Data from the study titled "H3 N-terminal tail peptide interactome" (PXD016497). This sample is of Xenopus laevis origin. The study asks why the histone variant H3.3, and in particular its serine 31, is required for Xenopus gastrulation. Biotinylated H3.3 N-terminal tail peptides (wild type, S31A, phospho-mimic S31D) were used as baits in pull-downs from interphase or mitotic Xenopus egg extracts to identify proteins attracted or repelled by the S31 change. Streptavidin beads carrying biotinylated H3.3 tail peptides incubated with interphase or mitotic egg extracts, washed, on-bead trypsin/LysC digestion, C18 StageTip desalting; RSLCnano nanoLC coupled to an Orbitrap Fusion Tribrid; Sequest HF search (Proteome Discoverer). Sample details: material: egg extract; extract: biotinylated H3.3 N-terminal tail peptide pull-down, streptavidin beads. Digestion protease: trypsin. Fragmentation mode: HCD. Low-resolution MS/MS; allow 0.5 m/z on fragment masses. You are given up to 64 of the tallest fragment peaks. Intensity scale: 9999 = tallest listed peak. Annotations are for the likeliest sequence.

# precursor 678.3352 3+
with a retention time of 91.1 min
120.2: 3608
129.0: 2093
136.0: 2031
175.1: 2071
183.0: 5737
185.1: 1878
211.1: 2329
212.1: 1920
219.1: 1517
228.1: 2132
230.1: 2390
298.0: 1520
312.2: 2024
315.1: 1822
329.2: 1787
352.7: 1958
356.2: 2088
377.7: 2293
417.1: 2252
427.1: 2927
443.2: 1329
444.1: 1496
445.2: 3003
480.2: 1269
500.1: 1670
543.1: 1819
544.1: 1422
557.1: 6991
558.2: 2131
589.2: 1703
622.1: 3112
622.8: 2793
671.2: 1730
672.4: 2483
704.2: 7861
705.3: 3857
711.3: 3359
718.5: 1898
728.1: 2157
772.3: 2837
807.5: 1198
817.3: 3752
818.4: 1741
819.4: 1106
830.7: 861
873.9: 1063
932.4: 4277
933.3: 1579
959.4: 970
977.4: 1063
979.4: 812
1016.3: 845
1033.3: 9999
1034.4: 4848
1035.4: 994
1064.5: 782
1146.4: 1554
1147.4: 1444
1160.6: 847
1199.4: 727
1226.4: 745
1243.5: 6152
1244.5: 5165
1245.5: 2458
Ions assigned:
175.1  y1
183.0  b2-17
298.0  b3-17
315.1  b3
352.7  y6^2
443.2  y3
444.1  b4-18 or b8^2
500.1  y4
543.1  b5-18
557.1  y5
558.2  y5 iso1
622.1  y11^2
671.2  b6-18
704.2  y6
705.3  y6 iso1
772.3  b7-18
817.3  y7
818.4  y7 iso1
932.4  y8
933.3  y8 iso1
1016.3  y9-17
1033.3  y9
1034.4  y9 iso1
1146.4  y10
1199.4  b11-17
1226.4  y11-17
1243.5  y11
1244.5  y11 iso1
Matches:
#1 QADFVQTPITDIFGGHMR, probability 99%
Explained intensity: 57%; Backbone bonds with an ion: 11 of 17; Measured neutral mass: 2031.984 Da; Residues the ladder does not order: Q1-D3, F4-T7, H16-M17